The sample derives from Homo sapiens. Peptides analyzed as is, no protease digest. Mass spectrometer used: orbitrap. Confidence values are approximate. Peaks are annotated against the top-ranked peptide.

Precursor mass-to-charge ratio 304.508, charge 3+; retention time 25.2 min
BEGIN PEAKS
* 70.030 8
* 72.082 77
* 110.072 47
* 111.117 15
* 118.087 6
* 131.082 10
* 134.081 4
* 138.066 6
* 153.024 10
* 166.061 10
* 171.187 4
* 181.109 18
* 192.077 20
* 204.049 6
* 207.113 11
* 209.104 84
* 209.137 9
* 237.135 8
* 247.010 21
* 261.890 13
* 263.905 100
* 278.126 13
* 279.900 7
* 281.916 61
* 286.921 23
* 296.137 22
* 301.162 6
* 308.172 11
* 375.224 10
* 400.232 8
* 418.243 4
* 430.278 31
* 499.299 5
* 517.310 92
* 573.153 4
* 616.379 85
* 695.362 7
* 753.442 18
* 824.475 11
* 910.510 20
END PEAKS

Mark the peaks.
118.087 = y1 | 430.278 = y4 | 517.310 = y5 | 616.379 = y6 | 753.442 = y7 | 824.475 = y8 | 296.137 = b3 | 695.362 = b7 | 499.299 = y5-H2O | 278.126 = b3-H2O | 131.082 = a2 | 181.109 = internal AH-CO | 209.104 = internal AH | 237.135 = internal HV | 301.162 = internal SGR | 308.172 = internal AHV | 400.232 = internal VSGR | 72.082 = imm V | 110.072 = imm H

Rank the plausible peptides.
SAHVSGRVV (prob. 0.99)